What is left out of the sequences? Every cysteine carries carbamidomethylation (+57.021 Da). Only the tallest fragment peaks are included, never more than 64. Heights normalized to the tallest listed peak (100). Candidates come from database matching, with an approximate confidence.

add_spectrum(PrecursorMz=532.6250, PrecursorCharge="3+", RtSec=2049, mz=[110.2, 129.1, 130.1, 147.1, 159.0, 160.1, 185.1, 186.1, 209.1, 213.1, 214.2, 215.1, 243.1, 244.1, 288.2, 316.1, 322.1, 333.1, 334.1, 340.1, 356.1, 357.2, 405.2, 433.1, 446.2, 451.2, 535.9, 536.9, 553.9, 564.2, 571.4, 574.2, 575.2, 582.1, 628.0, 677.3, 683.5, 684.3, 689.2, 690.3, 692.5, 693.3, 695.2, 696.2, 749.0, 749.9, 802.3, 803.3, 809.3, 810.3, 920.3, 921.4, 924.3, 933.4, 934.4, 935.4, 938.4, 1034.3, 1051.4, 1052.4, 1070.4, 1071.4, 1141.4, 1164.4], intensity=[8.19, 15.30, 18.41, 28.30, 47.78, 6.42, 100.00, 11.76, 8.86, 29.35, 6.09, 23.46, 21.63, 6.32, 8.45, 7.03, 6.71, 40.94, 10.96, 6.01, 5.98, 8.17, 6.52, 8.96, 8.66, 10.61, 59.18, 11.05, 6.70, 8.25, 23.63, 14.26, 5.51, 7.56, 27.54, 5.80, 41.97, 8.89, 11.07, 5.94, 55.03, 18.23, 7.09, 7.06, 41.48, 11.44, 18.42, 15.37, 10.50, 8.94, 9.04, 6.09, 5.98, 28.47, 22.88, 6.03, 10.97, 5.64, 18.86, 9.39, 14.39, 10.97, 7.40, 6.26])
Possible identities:
  VLELAHMLDQLWK | almost certain
Modified residues: none | Precursor error: -0.6 ppm | Share of listed intensity explained: 63% | Bonds covered: 12 of 12 | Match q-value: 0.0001 | Organism: Drosophila melanogaster | Observed mass: 1594.853 Da
Annotated peaks: 147.1 = y1, 333.1 = y2, 446.2 = y3, 574.2 = y4, 689.2 = y5, 802.3 = y6, 933.4 = y7, 1070.4 = y8, 535.9 = y8++, 1141.4 = y9, 571.4 = y9++, 628.0 = y10++, 692.5 = y11++, 749.0 = y12++, 213.1 = b2, 129.1 = y1-H2O, 130.1 = y1-NH3, 316.1 = y2-NH3, 683.5 = y11-H2O++, 185.1 = a2, 159.0 = immonium W, 575.2 = y4 13C, 690.3 = y5 13C, 1071.4 = y8 13C

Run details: The study covers Drosophila melanogaster and Homo sapiens. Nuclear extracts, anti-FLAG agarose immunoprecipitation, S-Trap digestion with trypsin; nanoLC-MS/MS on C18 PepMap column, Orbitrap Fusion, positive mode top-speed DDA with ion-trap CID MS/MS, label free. Protease for the digest: trypsin. MS instrument: Orbitrap Fusion. Fragment masses are of low resolution, good to about 0.5 m/z.